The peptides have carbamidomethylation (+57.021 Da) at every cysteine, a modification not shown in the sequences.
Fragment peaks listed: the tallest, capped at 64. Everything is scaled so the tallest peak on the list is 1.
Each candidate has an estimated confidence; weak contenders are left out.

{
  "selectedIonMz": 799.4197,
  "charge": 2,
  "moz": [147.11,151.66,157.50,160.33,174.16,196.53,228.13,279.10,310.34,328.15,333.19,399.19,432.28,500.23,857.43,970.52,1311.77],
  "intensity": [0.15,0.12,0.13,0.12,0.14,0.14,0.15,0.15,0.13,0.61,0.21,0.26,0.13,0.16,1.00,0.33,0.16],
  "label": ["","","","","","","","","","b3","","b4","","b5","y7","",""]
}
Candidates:
1. [+42.0106]-ADVATKIPDANWVR | 90%
PTMs: acetylation on the N-terminus; Formula: C71H112N20O22; Calculated monoisotopic mass: 1596.8260 Da; Precursor mass error: -0.7 ppm; Intensity explained: 49%; Cleavages seen: 4 of 13; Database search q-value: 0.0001; From protein: AMPK1_CBM domain-containing protein (CELE_F46H5.7, H2L049); Measured neutral mass: 1596.825 Da

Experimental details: The sample material stems from Caenorhabditis elegans. Sample conditions: material: whole worm lysate, RNA bait pulldown; time: gravid adult; medium: NGM plates with E. coli HB101. Proteolytic enzyme: trypsin. What were the spectra measured on? Q Exactive. Note that fragments of known charge are reported as if singly charged.